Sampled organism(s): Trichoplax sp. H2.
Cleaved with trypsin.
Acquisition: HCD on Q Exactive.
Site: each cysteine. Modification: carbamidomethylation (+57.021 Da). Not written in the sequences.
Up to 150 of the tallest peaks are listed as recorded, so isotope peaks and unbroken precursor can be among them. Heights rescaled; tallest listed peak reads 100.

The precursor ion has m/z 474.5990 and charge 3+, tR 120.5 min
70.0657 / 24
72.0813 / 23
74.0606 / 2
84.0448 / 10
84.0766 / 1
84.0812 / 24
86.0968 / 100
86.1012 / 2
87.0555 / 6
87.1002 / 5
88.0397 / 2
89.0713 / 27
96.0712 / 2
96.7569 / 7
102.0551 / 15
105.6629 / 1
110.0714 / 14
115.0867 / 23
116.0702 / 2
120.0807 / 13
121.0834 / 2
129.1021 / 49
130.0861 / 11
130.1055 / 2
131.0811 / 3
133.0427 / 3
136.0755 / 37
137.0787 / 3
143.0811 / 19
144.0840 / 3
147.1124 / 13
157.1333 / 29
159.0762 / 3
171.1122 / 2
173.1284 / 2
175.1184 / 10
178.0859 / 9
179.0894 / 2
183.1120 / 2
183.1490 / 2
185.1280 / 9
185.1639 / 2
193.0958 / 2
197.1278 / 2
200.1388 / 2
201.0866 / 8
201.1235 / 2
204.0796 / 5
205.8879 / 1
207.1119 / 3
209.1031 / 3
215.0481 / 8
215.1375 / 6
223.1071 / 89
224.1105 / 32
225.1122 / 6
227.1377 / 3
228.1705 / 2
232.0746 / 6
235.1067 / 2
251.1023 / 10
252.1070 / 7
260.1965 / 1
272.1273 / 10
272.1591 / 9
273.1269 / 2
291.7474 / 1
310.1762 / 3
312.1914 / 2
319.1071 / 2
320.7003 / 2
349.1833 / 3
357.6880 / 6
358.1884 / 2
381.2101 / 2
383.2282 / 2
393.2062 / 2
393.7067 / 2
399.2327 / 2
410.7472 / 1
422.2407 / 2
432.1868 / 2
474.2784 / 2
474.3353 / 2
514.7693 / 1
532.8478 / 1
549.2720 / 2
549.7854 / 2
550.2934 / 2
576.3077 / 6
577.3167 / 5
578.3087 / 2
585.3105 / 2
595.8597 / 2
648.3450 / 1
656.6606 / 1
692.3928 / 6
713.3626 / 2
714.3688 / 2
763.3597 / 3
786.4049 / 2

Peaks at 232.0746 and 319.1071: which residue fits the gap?
A residue mass of 87.0320, that of serine (S), matches the observed gap of 87.0325.

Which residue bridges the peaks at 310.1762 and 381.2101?
Gap: 71.0339 | Match: alanine (A) | Residue mass: 71.0371

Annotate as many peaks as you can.
147.1124 y1 | 74.0606 y1^2 | 310.1762 y2 | 381.2101 y3 | 692.3928 y6 | 410.7472 y7^2 | 595.8597 y11^2 | 232.0746 b2 | 319.1071 b3 | 129.1021 y1-H2O | 130.0861 y1-NH3 | 578.3087 y5-NH3 | 713.3626 b7-NH3 | 204.0796 a2 | 272.1591 internal SAL | 312.1914 internal PTL | 383.2282 internal PTLA | 432.1868 internal CSAL | 70.0657 Imm-P | 72.0813 Imm-V | 84.0812 Imm-K-NH3 | 86.0968 Imm-L/I | 133.0427 Imm-C(cam) | 136.0755 Imm-Y | 87.1002 Imm-L/I isotope | 130.1055 y1-H2O isotope | 137.0787 Imm-Y isotope

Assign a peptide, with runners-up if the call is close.
1) ACSALVKPTLAYK (prob. 99%)

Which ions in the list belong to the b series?
b2 and b3.

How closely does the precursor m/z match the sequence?
Theory gives m/z 474.5989; the error is then +0.2 ppm.

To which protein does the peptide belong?
Peroxisomal bifunctional enzyme (TRIADDRAFT_63801, B3RQJ3, Trichoplax adhaerens), residues 318 to 330.